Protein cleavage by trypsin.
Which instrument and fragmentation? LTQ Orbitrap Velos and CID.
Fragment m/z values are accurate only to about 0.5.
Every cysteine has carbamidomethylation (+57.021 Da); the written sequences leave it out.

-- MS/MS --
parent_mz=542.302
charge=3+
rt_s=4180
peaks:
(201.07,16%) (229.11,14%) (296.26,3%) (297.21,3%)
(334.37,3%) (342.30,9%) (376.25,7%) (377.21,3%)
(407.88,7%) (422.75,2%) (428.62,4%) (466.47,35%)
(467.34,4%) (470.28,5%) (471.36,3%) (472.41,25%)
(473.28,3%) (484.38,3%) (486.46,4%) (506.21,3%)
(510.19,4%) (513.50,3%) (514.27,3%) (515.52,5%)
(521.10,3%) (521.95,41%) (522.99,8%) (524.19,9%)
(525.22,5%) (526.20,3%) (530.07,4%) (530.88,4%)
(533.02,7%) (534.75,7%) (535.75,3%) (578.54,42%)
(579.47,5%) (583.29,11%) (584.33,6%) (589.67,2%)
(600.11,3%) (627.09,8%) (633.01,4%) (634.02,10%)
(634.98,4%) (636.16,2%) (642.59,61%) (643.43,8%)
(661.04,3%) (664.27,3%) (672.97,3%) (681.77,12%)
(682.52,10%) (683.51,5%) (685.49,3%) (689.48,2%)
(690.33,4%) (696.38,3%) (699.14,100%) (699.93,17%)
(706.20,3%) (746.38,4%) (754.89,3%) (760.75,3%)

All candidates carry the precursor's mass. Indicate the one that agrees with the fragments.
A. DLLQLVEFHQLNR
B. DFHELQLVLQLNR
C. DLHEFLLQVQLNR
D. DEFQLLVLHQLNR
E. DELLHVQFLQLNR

Choose A, DLLQLVEFHQLNR. For the b and y ions, the match counts are 13 for A, 6 for B, 5 for C, 4 for D and 4 for E.

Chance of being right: 0.99
Fragment matches: [(201.07, "a2+"), (229.11, "b2+"), (342.30, "b3+"), (466.47, "y11+++"), (470.28, "b4+"), (472.41, "y7++"), (521.95, "y8++"), (578.54, "y9++"), (583.29, "b5+"), (584.33, "b5+ isotope"), (642.59, "y10++"), (699.14, "y11++")]